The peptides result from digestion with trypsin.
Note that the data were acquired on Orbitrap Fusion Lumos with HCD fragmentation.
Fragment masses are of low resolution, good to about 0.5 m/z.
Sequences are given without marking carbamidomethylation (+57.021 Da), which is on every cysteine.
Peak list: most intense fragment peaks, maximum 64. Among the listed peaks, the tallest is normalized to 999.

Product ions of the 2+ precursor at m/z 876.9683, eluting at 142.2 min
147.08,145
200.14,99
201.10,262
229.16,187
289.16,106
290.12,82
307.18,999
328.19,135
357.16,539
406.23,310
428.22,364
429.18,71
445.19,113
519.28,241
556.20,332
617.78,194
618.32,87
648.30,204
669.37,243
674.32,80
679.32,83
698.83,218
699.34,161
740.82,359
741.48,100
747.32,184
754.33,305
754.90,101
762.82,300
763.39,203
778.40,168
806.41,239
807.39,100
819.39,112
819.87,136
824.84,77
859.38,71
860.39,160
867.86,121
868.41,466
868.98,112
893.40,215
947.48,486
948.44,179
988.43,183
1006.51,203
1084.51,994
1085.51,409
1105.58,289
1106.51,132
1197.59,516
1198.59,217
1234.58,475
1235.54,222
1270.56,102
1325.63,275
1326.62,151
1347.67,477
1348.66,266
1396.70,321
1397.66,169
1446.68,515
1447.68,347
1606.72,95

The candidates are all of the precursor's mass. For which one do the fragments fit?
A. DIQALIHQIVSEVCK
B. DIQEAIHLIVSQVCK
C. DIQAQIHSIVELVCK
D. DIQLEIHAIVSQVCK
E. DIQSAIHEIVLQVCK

DIQAQIHSIVELVCK, choice C. The matched b and y ions number 15 for A, 14 for B, 30 for C, 13 for D and 16 for E.

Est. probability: 99%
What each peak is: y2 at 307.18, y9 at 1084.51, b3 at 357.16, y10 at 1197.59, b13 at 1446.68, y8 at 947.48, b12 at 1347.67, b11 at 1234.58, precursor-H2O²⁺ at 868.41, y9 13C at 1085.51, b4 at 428.22, b13 13C at 1447.68, b5 at 556.20, y12 at 1396.70, y3 at 406.23, y13²⁺ at 762.82, b10 at 1105.58, y11 at 1325.63, b12 13C at 1348.66, a2 at 201.10, b6 at 669.37, y4 at 519.28, b7 at 806.41, b11 13C at 1235.54, y12²⁺ at 698.83, y10 13C at 1198.59, b8 at 893.40, y5 at 648.30, b9 at 1006.51, b11²⁺ at 617.78, b2 at 229.16, y6 at 747.32, b9-H2O at 988.43, y8 13C at 948.44, y12 13C at 1397.66, a7 at 778.40, y7 at 860.39, y11 13C at 1326.62, y1 at 147.08, y14²⁺ at 819.87, b10 13C at 1106.51, y2-H2O at 289.16, b7 13C at 807.39, b14 at 1606.72, b12²⁺ at 674.32, b4 13C at 429.18